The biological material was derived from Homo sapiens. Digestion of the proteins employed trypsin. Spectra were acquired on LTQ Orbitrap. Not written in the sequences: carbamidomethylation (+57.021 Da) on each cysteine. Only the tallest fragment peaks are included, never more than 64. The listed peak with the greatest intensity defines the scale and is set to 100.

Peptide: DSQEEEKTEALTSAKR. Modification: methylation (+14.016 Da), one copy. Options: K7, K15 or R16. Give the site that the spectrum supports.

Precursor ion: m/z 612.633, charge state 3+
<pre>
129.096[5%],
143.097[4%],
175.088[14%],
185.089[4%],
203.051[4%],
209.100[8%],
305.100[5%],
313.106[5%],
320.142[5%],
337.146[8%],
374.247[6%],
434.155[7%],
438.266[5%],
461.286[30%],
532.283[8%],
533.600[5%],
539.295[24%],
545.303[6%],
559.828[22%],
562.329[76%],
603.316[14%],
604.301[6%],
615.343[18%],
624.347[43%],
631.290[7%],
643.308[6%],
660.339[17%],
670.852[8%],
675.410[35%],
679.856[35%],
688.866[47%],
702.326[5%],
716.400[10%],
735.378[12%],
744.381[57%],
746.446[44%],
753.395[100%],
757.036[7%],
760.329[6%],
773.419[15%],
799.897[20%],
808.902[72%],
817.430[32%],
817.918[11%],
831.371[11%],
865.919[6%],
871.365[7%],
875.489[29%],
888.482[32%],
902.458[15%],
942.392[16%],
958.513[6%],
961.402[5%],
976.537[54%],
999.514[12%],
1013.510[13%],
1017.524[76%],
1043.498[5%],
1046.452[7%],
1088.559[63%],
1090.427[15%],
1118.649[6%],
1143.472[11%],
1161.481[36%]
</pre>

The location is K7: DSQEEEK(me)TEALTSAKR. The assignment to K7 agrees with y5 at 562.329, y7 at 746.446 and y9 at 976.537, while the assignment to K15 does not. The assignment to K7 agrees with y5 at 562.329, y7 at 746.446 and y9 at 976.537, while the assignment to R16 does not.

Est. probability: 0.90
Interpreted peaks:
* 753.395 = y13^2+
* 562.329 = y5
* 808.902 = y14-NH3^2+
* 744.381 = y13-H2O^2+
* 976.537 = y9
* 688.866 = y12^2+
* 746.446 = y7
* 624.347 = y11^2+
* 1161.481 = b10
* 675.410 = y6
* 679.856 = y12-H2O^2+
* 817.430 = y14^2+
* 461.286 = y4
* 875.489 = y8
* 559.828 = y10^2+
* 615.343 = y11-H2O^2+
* 1143.472 = b10-H2O
* 374.247 = y3
* 545.303 = y5-NH3
* 1118.649 = y10
* 958.513 = y9-H2O
* 961.402 = b8